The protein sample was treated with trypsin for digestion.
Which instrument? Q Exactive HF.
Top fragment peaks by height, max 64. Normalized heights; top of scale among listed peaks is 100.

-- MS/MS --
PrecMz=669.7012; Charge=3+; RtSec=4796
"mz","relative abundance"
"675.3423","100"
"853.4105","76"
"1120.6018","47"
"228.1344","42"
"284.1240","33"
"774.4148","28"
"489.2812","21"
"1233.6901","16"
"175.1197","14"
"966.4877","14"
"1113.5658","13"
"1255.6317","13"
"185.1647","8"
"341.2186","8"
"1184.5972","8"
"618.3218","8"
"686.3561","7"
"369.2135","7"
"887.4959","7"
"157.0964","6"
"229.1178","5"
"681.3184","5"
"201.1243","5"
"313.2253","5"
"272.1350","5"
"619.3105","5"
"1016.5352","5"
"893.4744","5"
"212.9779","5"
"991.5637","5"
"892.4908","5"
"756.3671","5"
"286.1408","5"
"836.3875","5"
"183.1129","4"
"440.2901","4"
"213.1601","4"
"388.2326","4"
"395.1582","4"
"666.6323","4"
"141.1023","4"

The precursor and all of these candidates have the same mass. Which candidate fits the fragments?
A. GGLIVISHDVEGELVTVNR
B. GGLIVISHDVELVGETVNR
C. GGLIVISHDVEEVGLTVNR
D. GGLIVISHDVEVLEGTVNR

B, peptide GGLIVISHDVELVGETVNR.

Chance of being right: 0.99
Peak labels:
175.1197,y1
388.2326,y3
489.2812,y4
618.3218,y5
675.3423,y6
774.4148,y7
887.4959,y8
1016.5352,y9
228.1344,b3
341.2186,b4
440.2901,b5
892.4908,b9
991.5637,b10
1120.6018,b11
1233.6901,b12
272.1350,y2-17
313.2253,a4
157.0964,internal VG
183.1129,internal IS-18
185.1647,internal IV-28
201.1243,internal IS
213.1601,internal IV
229.1178,internal VE
286.1408,internal VGE
Another precursor seems to contribute: AGVEPADIAAFIPHQANMR (3+), giving y7 853.4105, y9 1113.5658, y10 1184.5972, y11 1255.6317